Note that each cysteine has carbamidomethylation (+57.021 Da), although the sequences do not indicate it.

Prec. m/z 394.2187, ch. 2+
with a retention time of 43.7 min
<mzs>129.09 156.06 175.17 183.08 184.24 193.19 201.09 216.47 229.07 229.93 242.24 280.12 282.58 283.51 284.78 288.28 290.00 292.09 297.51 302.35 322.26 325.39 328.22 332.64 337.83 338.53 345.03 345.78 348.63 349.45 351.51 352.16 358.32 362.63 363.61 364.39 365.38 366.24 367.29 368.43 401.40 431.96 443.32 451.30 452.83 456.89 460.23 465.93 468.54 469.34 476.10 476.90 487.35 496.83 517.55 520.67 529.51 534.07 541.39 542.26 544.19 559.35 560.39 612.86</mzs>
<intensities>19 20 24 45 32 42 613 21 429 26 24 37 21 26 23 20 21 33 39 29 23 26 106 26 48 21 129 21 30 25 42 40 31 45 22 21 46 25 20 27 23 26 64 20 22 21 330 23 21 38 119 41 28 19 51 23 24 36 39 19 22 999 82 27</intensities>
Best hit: VEVDAVR [probable]
PTMs: none
Precursor mass error: -0.9 ppm
Share of listed intensity explained: 61%
Protein: Cytoplasmic 60S subunit biogenesis factor ZNF622 (A0A8D1ZF90)
Organism: Sus scrofa
Measured neutral mass: 786.423 Da
Peak assignments: 559.35: y5, 201.09: a2, 229.07: b2, 460.23: y4, 345.03: y6++ or y3, 328.22: b3, 560.39: y5 iso1, 175.17: y1

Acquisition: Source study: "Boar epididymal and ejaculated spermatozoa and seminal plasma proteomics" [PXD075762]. Material from Sus scrofa domesticus was analysed. The sample: strain: Pietrain; material: ejaculated spermatozoa; health: mature fertile; fraction: gel band 3; extract: SDS extraction, SDS-PAGE in-gel tryptic digest. The proteins underwent trypsin digestion. MS instrument: LTQ Orbitrap Velos | fragmentation: CID. Low-resolution MS/MS; allow 0.5 m/z on fragment masses.